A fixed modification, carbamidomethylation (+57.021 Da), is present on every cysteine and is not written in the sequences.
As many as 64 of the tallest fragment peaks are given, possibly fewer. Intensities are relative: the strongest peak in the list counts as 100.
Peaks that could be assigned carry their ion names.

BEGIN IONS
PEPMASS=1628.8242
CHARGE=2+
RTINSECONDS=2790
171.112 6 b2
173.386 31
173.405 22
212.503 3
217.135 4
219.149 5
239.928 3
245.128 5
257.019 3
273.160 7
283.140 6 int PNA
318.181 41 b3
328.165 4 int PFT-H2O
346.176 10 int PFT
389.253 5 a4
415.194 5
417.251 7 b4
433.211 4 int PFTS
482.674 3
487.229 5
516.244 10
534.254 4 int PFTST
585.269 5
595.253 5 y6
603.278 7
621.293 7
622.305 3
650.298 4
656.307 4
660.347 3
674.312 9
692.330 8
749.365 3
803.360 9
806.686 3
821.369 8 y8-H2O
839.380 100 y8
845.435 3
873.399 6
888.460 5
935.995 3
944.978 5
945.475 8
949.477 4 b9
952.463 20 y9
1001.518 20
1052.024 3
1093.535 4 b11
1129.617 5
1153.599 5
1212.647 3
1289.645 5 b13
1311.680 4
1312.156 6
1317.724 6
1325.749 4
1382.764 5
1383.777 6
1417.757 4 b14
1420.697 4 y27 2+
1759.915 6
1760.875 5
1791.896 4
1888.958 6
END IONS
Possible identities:
1) AVFVPNASYSGPVKPSLSQFVELPFTSTSAE (0.90)
Precursor mass error: -0.0 ppm
Bonds covered: 10 of 30
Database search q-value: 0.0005
Source protein: Periplasmic oligopeptide-binding protein (oppA, A0A0D8FXN5)
Position in protein: 278-308
Protein's organism: Ferrimicrobium acidiphilum
Peptide ends: one end was not made by the enzyme

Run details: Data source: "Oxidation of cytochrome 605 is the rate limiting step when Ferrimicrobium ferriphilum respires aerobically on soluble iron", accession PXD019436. Organism of origin: Ferrimicrobium acidiphilum DSM 19497. Sample details: run type: fraction series; strain: DSM 19497; material: cells; fraction: basic reverse phase fraction 04. Cleaved with trypsin. Run on Orbitrap Fusion, fragmented with HCD.